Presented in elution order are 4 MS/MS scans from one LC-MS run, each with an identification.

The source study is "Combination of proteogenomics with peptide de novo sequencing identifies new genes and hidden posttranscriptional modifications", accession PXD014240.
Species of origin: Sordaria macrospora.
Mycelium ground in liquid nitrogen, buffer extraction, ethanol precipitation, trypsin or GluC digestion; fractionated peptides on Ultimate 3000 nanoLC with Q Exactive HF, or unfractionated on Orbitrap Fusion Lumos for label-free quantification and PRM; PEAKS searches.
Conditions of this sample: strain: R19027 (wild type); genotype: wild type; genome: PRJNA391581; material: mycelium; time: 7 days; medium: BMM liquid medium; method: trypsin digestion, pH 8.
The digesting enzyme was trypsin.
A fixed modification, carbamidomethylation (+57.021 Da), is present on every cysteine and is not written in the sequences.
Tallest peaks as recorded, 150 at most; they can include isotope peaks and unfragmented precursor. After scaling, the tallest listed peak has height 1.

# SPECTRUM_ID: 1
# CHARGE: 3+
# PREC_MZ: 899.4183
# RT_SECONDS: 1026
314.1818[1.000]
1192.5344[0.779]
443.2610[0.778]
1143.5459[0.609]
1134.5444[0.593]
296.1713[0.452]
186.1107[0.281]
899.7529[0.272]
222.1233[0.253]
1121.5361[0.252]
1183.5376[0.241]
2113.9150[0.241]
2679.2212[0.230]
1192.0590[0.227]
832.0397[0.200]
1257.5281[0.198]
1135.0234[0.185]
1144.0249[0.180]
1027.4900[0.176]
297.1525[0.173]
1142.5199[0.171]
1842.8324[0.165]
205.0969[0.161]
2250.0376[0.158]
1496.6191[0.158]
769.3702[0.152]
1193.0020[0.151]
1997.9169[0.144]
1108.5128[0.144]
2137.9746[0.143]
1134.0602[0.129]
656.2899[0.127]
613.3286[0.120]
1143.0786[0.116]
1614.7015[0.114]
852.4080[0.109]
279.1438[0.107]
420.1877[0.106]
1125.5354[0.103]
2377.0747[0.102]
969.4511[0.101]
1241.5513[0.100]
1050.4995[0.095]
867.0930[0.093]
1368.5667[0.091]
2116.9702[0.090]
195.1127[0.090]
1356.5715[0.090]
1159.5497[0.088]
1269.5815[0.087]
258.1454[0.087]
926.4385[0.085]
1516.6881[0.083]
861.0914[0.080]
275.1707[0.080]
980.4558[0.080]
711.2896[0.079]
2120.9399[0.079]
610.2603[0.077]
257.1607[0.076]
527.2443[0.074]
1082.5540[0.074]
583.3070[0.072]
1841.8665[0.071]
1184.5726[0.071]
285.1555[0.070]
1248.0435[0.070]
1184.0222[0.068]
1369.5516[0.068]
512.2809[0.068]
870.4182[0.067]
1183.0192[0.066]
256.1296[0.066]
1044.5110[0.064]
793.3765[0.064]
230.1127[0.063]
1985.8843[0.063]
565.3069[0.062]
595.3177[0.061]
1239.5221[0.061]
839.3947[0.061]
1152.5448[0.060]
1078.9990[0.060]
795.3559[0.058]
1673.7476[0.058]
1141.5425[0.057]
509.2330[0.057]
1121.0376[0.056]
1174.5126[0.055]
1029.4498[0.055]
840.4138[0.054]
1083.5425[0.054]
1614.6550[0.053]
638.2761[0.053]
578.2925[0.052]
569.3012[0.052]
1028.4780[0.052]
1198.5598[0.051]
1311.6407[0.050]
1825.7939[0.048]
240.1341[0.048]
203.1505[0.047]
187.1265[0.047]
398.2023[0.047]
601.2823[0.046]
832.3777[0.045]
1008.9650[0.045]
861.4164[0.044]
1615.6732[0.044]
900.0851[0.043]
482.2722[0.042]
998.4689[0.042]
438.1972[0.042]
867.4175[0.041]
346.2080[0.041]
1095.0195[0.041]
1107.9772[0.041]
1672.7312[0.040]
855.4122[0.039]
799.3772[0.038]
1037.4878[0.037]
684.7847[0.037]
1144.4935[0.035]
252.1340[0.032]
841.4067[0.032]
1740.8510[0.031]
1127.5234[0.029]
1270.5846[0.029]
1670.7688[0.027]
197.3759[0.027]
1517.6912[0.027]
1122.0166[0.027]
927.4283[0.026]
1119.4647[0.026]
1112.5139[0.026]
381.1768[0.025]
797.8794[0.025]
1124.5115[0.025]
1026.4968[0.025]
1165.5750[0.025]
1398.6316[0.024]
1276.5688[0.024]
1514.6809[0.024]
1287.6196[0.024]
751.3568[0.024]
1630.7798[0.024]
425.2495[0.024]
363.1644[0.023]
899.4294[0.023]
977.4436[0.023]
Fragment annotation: 230.1127 -> internal-ATG; 257.1607 -> y2-H2O; 258.1454 -> y2-NH3; 275.1707 -> y2; 296.1713 -> b3-H2O; 297.1525 -> b3-NH3; 314.1818 -> b3; 346.2080 -> y3; 398.2023 -> internal-QPAT; 425.2495 -> y4-H2O; 443.2610 -> y4; 482.2722 -> b5; 512.2809 -> y5-H3PO4; 527.2443 -> internal-PATGAE; 565.3069 -> b6-H2O; 583.3070 -> b12-H2O++; 610.2603 -> y5; 613.3286 -> y6-H3PO4; 684.7847 -> y12-NH3++; 769.3702 -> b15-NH3++; 839.3947 -> y7; 840.4138 -> b9; 926.4385 -> y8; 969.4511 -> b10; 1027.4900 -> y9; 1044.5110 -> y10-H3PO4; 1082.5540 -> b11; 1107.9772 -> y20++; 1124.5115 -> y10-H2O; 1142.5199 -> y10; 1159.5497 -> y11-H3PO4; 1165.5750 -> b12-H2O; 1183.0192 -> y22-H2O++; 1183.5376 -> y22-NH3++; 1192.0590 -> y22++; 1239.5221 -> y11-H2O; 1257.5281 -> y11; 1287.6196 -> y12-H3PO4; 1311.6407 -> b13; 1368.5667 -> y12-NH3; 1496.6191 -> y13-NH3; 1614.7015 -> y14; 1985.8843 -> y17; 2113.9150 -> y19; 2116.9702 -> y20-H3PO4
Leading candidate: GKQPATGAEELTQQDDTSKTS(+79.97)PAQK - very strong

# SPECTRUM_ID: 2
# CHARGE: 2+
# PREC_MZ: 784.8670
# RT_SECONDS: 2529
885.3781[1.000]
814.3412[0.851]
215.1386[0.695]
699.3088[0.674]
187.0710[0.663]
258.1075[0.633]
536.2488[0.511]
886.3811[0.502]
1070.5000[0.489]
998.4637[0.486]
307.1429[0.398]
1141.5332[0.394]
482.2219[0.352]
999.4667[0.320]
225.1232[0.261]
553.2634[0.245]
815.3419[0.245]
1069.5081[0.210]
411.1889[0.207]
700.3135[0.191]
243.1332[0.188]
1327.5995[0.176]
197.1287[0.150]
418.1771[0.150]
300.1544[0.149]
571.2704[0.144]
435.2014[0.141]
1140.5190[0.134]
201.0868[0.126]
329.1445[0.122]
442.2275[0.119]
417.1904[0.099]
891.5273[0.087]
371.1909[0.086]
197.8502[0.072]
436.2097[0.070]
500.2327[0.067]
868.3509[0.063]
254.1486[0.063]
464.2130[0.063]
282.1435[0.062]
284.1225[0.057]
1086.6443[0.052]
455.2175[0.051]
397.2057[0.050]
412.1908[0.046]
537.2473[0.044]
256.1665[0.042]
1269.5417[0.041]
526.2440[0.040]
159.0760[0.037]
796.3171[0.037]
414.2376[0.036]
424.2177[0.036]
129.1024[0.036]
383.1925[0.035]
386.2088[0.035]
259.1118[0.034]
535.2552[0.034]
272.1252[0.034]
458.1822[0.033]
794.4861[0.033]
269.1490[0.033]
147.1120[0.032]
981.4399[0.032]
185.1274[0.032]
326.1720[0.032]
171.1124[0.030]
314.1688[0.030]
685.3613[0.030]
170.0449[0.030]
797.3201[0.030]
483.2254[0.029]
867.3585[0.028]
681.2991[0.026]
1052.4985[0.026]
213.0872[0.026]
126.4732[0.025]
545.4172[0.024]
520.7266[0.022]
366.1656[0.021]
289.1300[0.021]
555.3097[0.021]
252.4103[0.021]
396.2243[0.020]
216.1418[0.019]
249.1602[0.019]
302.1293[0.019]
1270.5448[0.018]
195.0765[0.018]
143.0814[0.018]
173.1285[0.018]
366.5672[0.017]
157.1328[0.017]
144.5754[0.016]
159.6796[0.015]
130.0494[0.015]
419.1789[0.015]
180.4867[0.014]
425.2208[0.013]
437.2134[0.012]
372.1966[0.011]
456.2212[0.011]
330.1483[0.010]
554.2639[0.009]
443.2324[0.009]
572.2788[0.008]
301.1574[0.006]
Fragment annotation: 129.1024 -> y1-H2O; 143.0814 -> internal-AA; 147.1120 -> y1; 157.1328 -> internal-AL-CO; 159.0760 -> internal-GE-CO; 171.1124 -> internal-LG; 185.1274 -> internal-AL; 187.0710 -> internal-GE; 201.0868 -> internal-EA; 215.1386 -> a2; 216.1418 -> a2 13C; 225.1232 -> b2-H2O; 243.1332 -> b2; 256.1665 -> internal-AAL; 258.1075 -> internal-GEA; 259.1118 -> internal-GEA 13C; 272.1252 -> internal-EAA; 282.1435 -> b3-H2O; 289.1300 -> y2-H2O; 300.1544 -> b3; 301.1574 -> b3 13C; 307.1429 -> y2; 329.1445 -> internal-GEAA; 330.1483 -> internal-GEAA 13C; 371.1909 -> internal-LGEA; 372.1966 -> internal-LGEA 13C; 411.1889 -> b4-H2O; 412.1908 -> b4-H2O 13C; 417.1904 -> y3-H2O; 418.1771 -> y3-NH3; 419.1789 -> y3-NH3 13C; 435.2014 -> y3; 482.2219 -> b5-H2O; 483.2254 -> b5-H2O 13C; 500.2327 -> b5; 526.2440 -> y9-H2O++; 535.2552 -> y9++; 536.2488 -> y4; 537.2473 -> y4 13C; 553.2634 -> b6-H2O; 554.2639 -> b6-H2O 13C; 571.2704 -> b6; 572.2788 -> b6 13C; 681.2991 -> y5-H2O; 699.3088 -> y5; 700.3135 -> y5 13C; 796.3171 -> y6-H2O; 797.3201 -> y6-H2O 13C; 814.3412 -> y6; 815.3419 -> y6 13C; 867.3585 -> y7-H2O; 868.3509 -> y7-NH3; 885.3781 -> y7; 886.3811 -> y7 13C; 981.4399 -> y8-NH3; 998.4637 -> y8; 999.4667 -> y8 13C; 1069.5081 -> y9; 1140.5190 -> y10
Leading candidate: ELGEAALAN(+0.98)YTQCK - very strong

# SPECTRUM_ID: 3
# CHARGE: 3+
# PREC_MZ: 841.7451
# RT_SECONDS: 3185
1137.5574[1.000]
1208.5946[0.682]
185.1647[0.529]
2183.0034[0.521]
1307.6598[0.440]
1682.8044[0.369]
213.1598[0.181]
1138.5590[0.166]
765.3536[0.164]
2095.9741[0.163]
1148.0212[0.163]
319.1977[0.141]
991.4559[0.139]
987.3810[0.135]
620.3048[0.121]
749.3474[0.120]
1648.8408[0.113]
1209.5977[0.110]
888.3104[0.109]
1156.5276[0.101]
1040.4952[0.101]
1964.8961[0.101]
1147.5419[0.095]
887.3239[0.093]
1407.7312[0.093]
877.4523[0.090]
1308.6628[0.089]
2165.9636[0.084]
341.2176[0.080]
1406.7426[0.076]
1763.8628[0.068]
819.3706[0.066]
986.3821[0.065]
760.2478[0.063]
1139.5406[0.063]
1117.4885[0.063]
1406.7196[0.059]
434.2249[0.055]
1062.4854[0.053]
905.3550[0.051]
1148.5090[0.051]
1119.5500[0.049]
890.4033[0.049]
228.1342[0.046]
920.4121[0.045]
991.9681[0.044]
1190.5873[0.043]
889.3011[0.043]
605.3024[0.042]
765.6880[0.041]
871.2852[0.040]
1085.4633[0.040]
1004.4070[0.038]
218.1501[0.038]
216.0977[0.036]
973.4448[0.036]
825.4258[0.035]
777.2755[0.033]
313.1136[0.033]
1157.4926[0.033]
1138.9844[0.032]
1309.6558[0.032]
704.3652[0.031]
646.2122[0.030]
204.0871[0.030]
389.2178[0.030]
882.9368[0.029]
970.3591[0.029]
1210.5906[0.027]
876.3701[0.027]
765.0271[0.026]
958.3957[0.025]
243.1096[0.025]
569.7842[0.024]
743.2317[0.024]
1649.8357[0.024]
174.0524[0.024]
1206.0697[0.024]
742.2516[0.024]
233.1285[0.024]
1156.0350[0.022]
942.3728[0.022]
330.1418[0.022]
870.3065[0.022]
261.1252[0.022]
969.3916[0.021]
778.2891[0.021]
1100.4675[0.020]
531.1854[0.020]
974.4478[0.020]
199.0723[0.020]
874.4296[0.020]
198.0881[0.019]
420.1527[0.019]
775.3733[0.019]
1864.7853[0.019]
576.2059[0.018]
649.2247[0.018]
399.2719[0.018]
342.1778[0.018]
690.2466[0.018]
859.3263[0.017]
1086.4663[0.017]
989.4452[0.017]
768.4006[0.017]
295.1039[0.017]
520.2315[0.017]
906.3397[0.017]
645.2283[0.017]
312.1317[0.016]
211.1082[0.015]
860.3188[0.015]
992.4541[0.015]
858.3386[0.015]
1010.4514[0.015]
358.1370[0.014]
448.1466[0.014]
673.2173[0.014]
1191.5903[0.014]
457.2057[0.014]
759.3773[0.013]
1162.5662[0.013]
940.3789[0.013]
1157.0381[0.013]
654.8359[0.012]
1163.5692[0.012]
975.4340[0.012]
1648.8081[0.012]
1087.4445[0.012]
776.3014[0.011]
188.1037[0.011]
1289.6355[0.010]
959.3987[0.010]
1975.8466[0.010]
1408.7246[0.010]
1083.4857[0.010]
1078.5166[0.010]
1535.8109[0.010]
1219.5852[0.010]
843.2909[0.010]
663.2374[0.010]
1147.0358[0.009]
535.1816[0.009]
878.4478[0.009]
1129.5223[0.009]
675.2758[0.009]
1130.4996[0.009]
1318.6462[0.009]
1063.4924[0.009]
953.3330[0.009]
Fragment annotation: 185.1647 -> a2; 188.1037 -> internal-QS-CO; 198.0881 -> internal-QS-H2O; 213.1598 -> b2; 216.0977 -> internal-QS; 218.1501 -> y2; 228.1342 -> internal-VQ; 233.1285 -> internal-PY-CO; 243.1096 -> internal-NQ; 261.1252 -> internal-PY; 312.1317 -> internal-QSN-H2O; 319.1977 -> y3; 330.1418 -> internal-QSN; 341.2176 -> b3; 342.1778 -> internal-NQV; 358.1370 -> internal-DNQ; 389.2178 -> internal-PYK; 420.1527 -> internal-SNW(+31.99); 434.2249 -> y4; 448.1466 -> internal-NW(+31.99)D; 457.2057 -> internal-DNQV; 535.1816 -> internal-SNW(+31.99)D; 576.2059 -> internal-W(+31.99)DNQ; 620.3048 -> y5; 749.3474 -> y6; 819.3706 -> internal-PYKEWD; 1040.4952 -> y8; 1083.4857 -> y18-NH3++; 1100.4675 -> b9-NH3; 1117.4885 -> b9; 1119.5500 -> y9-H2O; 1137.5574 -> y9; 1138.5590 -> y9 13C; 1147.0358 -> y19-H2O++; 1156.0350 -> y19++; 1190.5873 -> y10-H2O; 1191.5903 -> y10-H2O 13C; 1208.5946 -> y10; 1209.5977 -> y10 13C; 1210.5906 -> y10 13C2; 1307.6598 -> y11; 1308.6628 -> y11 13C; 1309.6558 -> y11 13C2; 1406.7426 -> y12; 1648.8408 -> y14; 1649.8357 -> y14 13C; 1763.8628 -> y15; 1964.8961 -> y16-NH3; 2095.9741 -> y17; 2165.9636 -> y18-NH3; 2183.0034 -> y18
Leading candidate: LVQSNW(+31.99)DNQVVAPYKEWDTAK - strong

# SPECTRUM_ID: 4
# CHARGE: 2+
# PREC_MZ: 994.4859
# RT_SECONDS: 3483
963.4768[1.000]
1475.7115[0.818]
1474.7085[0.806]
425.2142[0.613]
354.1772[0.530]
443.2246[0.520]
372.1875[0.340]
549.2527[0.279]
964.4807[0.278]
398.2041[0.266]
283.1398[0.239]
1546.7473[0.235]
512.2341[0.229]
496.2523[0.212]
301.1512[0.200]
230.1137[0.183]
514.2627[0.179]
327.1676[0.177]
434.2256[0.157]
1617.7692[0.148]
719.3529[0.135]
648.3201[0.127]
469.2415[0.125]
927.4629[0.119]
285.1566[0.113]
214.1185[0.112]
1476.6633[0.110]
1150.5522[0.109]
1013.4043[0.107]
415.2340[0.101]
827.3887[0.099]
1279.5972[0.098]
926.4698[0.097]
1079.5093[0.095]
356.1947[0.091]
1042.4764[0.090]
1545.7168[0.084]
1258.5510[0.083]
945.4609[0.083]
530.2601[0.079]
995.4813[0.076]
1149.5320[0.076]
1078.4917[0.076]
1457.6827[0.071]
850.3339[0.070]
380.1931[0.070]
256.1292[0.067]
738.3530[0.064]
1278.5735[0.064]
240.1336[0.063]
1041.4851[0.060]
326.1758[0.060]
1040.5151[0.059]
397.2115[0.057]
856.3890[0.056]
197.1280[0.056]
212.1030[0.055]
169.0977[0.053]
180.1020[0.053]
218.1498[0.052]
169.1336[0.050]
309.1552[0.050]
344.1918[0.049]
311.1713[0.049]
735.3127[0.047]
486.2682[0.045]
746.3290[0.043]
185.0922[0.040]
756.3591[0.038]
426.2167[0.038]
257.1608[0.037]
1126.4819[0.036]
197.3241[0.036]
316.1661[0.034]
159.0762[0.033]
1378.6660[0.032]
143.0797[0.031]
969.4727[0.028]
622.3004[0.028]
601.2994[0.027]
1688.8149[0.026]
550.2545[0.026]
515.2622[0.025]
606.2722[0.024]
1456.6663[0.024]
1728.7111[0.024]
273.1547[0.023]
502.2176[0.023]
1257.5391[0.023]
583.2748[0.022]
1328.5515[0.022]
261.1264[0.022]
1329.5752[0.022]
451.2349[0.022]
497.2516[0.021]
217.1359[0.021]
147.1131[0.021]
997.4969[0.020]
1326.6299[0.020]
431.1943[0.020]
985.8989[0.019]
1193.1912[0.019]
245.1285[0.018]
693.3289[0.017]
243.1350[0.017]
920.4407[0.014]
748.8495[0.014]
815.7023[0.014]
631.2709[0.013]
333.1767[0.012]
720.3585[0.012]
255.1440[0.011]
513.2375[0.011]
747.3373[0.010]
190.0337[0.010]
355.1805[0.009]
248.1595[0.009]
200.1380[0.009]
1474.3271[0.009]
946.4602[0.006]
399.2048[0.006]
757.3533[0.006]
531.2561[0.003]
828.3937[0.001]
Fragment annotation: 143.0797 -> internal-AA; 147.1131 -> y1; 159.0762 -> b2; 169.0977 -> internal-AP; 169.1336 -> internal-PV-CO; 197.1280 -> internal-PV; 200.1380 -> y2-H2O; 212.1030 -> b3-H2O; 214.1185 -> internal-AAA; 218.1498 -> y2; 230.1137 -> b3; 240.1336 -> internal-AAP; 245.1285 -> internal-PF; 273.1547 -> a4; 283.1398 -> b4-H2O; 285.1566 -> internal-AAAA; 301.1512 -> b4; 311.1713 -> internal-AAAP; 316.1661 -> internal-PFA; 333.1767 -> y3; 344.1918 -> a5; 354.1772 -> b5-H2O; 355.1805 -> b5-H2O 13C; 372.1875 -> b5; 415.2340 -> internal-PFAV; 425.2142 -> b6-H2O; 426.2167 -> b6-H2O 13C; 431.1943 -> internal-ADPF; 434.2256 -> y4; 443.2246 -> b6; 486.2682 -> a7; 496.2523 -> b7-H2O; 497.2516 -> b7-H2O 13C; 512.2341 -> internal-PVEAD; 513.2375 -> internal-PVEAD 13C; 514.2627 -> b7; 515.2622 -> b7 13C; 530.2601 -> internal-PFAVN(+0.98); 549.2527 -> y5; 550.2545 -> y5 13C; 648.3201 -> y6; 719.3529 -> y7; 720.3585 -> y7 13C; 945.4609 -> y9-H2O; 946.4602 -> y9-H2O 13C; 963.4768 -> y9; 964.4807 -> y9 13C; 1078.4917 -> y10; 1149.5320 -> y11; 1278.5735 -> y12; 1457.6827 -> y14-NH3; 1474.7085 -> y14; 1475.7115 -> y14 13C
Leading candidate: SAAAAAAPVEADPFAVN(+0.98)TDAK - very strong